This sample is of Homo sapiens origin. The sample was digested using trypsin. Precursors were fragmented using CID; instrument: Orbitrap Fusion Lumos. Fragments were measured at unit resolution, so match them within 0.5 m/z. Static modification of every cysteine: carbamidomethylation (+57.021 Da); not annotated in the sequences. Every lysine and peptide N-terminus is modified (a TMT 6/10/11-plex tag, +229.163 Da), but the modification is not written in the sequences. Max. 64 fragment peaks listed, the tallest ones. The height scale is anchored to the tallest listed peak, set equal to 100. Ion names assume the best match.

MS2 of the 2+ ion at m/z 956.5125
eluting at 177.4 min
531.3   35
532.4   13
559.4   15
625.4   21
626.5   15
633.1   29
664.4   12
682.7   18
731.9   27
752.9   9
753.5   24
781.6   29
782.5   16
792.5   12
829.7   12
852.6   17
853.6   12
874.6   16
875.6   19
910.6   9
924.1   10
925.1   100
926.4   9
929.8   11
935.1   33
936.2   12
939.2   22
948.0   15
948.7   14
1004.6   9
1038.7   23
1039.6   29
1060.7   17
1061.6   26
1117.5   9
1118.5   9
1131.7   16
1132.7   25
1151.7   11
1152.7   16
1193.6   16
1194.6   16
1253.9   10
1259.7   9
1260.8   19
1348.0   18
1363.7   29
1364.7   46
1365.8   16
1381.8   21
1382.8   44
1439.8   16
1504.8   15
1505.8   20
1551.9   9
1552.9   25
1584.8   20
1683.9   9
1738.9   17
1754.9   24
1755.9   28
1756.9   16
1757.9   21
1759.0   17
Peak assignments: y4 531.3, y7 +LTE 874.6, y9 +GE 1060.7, y10 +A 1131.7, y11 +Q 1259.7, y14²⁺ +D[-18.0106]NI 792.5, b5 781.6, b6 +A 852.6, b8 +GE 1038.7, b9 +L 1151.7, b11 +TE 1381.8, b13 +GI 1551.9, b11-H2O 1363.7, b11-NH3 1364.7, a4 625.4, a5 753.5, y4 M+1 532.4, b5 M+1 782.5, b6 M+1 853.6, b11-NH3 M+1 1365.8
Hits: {"VD[-18.0106]NIQAGELTEGIWR": "good"}
Modifications: dehydration on D2 | Elemental formula: C82[13C]4H135N22[15N]O26 | Mass error: +2.7 ppm | Matched intensity: 31% | Cleavages seen: 8 of 14 | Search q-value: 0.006 | Organism: Homo sapiens | Observed mass: 1911.010 Da | Stretches of unproven order: D2-I4, G7-E8, T10-E11, G12-I13, W14-R15